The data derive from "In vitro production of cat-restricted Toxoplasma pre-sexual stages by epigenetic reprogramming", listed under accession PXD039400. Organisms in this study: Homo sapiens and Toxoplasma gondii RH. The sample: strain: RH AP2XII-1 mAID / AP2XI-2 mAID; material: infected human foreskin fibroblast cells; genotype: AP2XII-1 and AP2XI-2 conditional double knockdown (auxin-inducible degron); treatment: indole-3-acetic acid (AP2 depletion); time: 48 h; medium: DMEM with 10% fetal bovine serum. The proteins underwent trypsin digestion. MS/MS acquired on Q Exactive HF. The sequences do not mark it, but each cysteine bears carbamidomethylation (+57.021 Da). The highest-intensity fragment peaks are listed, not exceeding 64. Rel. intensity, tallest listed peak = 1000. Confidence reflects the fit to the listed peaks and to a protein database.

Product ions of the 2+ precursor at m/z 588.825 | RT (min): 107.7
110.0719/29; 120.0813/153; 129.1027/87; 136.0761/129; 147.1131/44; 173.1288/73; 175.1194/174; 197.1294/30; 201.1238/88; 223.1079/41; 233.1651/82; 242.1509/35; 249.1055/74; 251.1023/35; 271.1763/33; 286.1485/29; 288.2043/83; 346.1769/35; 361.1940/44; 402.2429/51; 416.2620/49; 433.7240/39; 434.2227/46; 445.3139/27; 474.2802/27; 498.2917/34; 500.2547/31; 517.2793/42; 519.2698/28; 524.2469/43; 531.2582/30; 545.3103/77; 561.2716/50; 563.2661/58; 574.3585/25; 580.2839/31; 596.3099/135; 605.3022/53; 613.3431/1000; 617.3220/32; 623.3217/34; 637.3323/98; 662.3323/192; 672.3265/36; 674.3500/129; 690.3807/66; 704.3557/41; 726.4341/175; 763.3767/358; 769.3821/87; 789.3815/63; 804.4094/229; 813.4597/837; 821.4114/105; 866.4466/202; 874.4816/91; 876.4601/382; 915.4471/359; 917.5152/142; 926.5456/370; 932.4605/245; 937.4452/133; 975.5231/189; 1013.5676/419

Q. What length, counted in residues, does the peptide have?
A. 10 amino acid residues.

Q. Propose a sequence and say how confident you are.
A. YSLSLPNNIR
Match confidence: very strong
Other candidates: none close

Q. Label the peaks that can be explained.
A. 136.0761 (immonium Y); 173.1288 (internal SL-CO); 175.1194 (y(1)); 201.1238 (internal SL); 223.1079 (a(2)); 251.1023 (b(2)); 271.1763 (y(2)-NH3); 288.2043 (y(2)); 346.1769 (b(3)-H2O); 402.2429 (y(3)); 498.2917 (y(9)-H2O^2); 596.3099 (y(5)-NH3); 613.3431 (y(5)); 726.4341 (y(6)); 813.4597 (y(7)); 926.5456 (y(8)); 1013.5676 (y(9))

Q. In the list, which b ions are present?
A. b2.

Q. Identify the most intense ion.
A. The peak at m/z 613.3431 is assigned to y(5), which represents the last 5 residues (PNNIR), charge 1+.

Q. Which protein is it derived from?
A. Sortilin (TGVEG_290160, A0A125YTK3, Toxoplasma gondii), residues 436 to 445; it is shared, with other genes numbering 1.

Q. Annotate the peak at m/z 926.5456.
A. The ion observed at m/z 926.5456 is y(8). It represents the last 8 residues (LSLPNNIR), charge 1+.